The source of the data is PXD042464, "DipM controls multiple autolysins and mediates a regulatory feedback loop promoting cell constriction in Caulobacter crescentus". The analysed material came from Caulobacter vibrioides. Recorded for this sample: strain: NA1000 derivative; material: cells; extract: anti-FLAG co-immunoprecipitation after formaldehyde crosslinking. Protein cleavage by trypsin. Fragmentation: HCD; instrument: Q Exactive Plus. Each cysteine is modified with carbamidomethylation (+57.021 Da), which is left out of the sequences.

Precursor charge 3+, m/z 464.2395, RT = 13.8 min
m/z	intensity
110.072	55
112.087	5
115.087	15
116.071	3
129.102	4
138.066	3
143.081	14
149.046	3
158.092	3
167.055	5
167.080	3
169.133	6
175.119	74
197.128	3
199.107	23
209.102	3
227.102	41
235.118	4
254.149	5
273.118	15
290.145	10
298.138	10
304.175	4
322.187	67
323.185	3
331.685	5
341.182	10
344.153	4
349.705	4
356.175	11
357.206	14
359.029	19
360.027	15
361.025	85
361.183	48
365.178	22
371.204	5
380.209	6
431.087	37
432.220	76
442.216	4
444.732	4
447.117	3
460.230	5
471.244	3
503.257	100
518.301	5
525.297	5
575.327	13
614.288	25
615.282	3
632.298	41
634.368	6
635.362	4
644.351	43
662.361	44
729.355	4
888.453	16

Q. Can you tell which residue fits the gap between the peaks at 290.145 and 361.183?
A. With a residue mass of 71.037, alanine (A) matches the gap of 71.038.

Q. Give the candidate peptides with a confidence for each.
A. LAHPVGSPEAAADR, secure

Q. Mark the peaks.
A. 503.257 = y5 | 432.220 = y4 | 175.119 = y1 | 322.187 = b3 | 110.072 = H immonium | 361.183 = y3 | 662.361 = b7 | 644.351 = b7-H2O | 632.298 = y6 | 227.102 = internal PE | 614.288 = y6-H2O | 199.107 = internal PE-CO | 365.178 = y7 2+ | 888.453 = b9 | 273.118 = y2-NH3 | 115.087 = internal AA-CO | 143.081 = internal AA | 575.327 = b6 | 356.175 = y7-H2O 2+ | 341.182 = internal PVGS | 290.145 = y2 | 298.138 = internal PEA | 169.133 = internal PV-CO | 380.209 = b8 2+ | 634.368 = a7 | 254.149 = internal PVG | 371.204 = b8-H2O 2+ | 112.087 = R-NH3 immonium | 331.685 = b7 2+ | 518.301 = b5 | 729.355 = y7 | 235.118 = internal HP | 304.175 = b3-H2O | 344.153 = y3-NH3 | 444.732 = b9 2+ | 158.092 = y1-NH3 | 471.244 = b10-H2O 2+ | 197.128 = internal PV | 209.102 = internal AH

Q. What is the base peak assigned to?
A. m/z 503.257 is y5: the last 5 residues (AAADR), charge 1+.

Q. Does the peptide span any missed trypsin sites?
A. The peptide contains none.